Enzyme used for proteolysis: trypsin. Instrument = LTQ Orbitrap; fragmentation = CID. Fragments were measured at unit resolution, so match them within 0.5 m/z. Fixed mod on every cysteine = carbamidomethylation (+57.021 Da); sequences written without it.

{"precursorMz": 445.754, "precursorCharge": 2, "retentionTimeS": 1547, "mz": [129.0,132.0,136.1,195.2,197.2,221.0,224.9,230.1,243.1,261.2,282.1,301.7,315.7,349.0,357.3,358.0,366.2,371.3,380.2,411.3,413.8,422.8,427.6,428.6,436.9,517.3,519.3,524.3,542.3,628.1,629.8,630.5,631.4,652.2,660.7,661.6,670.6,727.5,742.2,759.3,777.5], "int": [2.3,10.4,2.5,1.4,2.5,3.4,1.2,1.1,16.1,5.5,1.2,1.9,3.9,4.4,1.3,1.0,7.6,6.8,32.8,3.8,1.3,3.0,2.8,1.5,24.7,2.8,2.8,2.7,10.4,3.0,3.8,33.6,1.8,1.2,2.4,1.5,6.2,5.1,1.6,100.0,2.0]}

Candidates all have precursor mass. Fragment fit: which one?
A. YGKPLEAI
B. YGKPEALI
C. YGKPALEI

(C)
Matched ions (b and y): 8 for A, 8 for B and 12 for C.

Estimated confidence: firm
Annotated peaks: [(132.0, "y1"), (221.0, "b2"), (243.1, "y2-18"), (261.2, "y2"), (349.0, "b3"), (380.2, "b7^2+"), (436.9, "precursor-18^2+"), (517.3, "b5"), (524.3, "y5-18"), (542.3, "y5"), (630.5, "b6"), (631.4, "b6 13C"), (670.6, "y6"), (727.5, "y7"), (759.3, "b7")]